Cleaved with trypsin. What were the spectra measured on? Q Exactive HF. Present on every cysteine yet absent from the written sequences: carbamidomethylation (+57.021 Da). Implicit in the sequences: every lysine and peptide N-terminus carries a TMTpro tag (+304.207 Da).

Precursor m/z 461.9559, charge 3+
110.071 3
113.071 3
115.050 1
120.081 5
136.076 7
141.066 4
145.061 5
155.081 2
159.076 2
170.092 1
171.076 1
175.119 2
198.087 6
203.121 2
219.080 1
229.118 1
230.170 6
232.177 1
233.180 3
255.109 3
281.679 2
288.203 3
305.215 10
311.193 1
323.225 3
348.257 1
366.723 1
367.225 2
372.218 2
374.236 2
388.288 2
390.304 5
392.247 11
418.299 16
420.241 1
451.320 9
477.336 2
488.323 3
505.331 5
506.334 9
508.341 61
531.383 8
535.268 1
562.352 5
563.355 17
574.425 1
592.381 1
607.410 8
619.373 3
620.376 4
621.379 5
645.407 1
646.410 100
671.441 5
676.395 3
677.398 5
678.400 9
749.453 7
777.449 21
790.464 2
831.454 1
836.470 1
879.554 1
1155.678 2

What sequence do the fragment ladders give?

A neutral mass of 1382.846 Da follows from the precursor at m/z 461.9559 with charge 3+.

For the y series, read from the C-terminus and start from water plus a proton (19.018):
y1 451.320: +432.302 = K(+304.21)
y2 508.341: +57.021 = G
y3 607.410: +99.069 = V
Remainder from the last y ion to MH+: 776.44 = unidentified residues

b ladder (N-terminus first), start = proton (1.007):
b1 418.299: +417.292 = L/I with the terminal +304.21
b2 531.383: +113.084 = L/I
b3 646.410: +115.027 = D
b4 777.449: +131.039 = M
From the last b ion up to MH+ less water: 588.39 = possibly K(+304.21) + R (order not shown)

Match = LLDMVGK, mass (calc.) = 1382.845 Da. Note that the steps do not separate L from I.

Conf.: very high, 99%
Explained peaks:
ion	m/z
y_1	451.320
y_2	508.341
y_3	607.410
b_1	418.299
b_2	531.383
b_3	646.410
b_4	777.449
a_1	390.304
a_4	749.453
int. LD	229.118
whole tag	305.215